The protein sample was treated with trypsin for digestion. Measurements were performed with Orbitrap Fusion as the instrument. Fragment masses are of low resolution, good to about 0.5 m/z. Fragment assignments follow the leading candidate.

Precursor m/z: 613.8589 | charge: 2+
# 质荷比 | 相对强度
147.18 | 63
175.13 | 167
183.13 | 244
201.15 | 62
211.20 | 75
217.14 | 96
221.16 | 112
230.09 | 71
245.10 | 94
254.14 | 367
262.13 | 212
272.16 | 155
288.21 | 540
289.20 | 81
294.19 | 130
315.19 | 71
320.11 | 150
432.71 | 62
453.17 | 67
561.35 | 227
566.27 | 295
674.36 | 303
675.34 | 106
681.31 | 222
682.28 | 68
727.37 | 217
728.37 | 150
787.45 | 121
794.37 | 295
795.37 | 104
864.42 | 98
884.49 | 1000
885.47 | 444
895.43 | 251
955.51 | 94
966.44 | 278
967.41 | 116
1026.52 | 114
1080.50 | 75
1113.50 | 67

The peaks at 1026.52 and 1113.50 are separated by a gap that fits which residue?
The gap comes to 86.98. The residue that fits is serine (S), residue mass 87.03.

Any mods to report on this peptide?
No modification to report.

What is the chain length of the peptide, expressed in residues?
Number of residues: 12.

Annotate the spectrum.
175.13 y1 +R
288.21 y2 +L
561.35 y5 +GTD
674.36 y6 +I
787.45 y7 +I
884.49 y8 +P
955.51 y9 +A
1026.52 y10 +A
1113.50 y11 +S
201.15 b2 +LS
272.16 b3 +A
183.13 b2-18
254.14 b3-18
315.19 a4
675.34 y6 13C
885.47 y8 13C

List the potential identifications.
LSAAPIIGTDLR
Probability correct: 0.99
Runners-up: none

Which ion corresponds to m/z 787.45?
That peak, m/z 787.45, is y7: the last 7 residues (IIGTDLR), charge 1+.

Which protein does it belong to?
UDP-N-acetylglucosamine 1-carboxyvinyltransferase (murA, Q10ZM1), residues 394 to 405.

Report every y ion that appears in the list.
y1, y2, y5, y6, y7, y8, y9, y10 and y11.

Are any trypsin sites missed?
The peptide contains none.